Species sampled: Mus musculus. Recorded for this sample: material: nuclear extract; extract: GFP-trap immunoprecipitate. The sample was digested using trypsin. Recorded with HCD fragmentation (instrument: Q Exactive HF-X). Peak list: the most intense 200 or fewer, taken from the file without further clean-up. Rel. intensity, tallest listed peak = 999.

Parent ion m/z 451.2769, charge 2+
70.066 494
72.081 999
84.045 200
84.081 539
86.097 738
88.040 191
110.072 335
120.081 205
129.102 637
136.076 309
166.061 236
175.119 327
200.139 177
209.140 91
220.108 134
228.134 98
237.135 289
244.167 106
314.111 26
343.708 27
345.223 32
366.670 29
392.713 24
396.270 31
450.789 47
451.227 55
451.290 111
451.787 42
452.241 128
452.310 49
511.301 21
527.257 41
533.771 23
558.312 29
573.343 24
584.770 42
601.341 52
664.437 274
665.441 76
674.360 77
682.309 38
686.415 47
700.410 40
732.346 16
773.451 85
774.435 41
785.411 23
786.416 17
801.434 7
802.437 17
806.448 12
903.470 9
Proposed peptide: KSLEVGIR, probability 98%
Theoretical neutral mass: 900.5393 Da
Precursor error: -0.0 ppm
Intensity explained: 39%
Source protein: Leydig cell tumor 10 kDa protein homolog (D8Ertd738e, Q8R1F0)
Species: Mus musculus
Annotated peaks:
175.119 → y1 +R
345.223 → y3 +GI
573.343 → y5 +EV
686.415 → y6 +L
343.708 → y6^2+
773.451 → y7 +S
72.081 → immonium V
84.045 → immonium E-H2O
84.081 → immonium K-NH3
86.097 → immonium L/I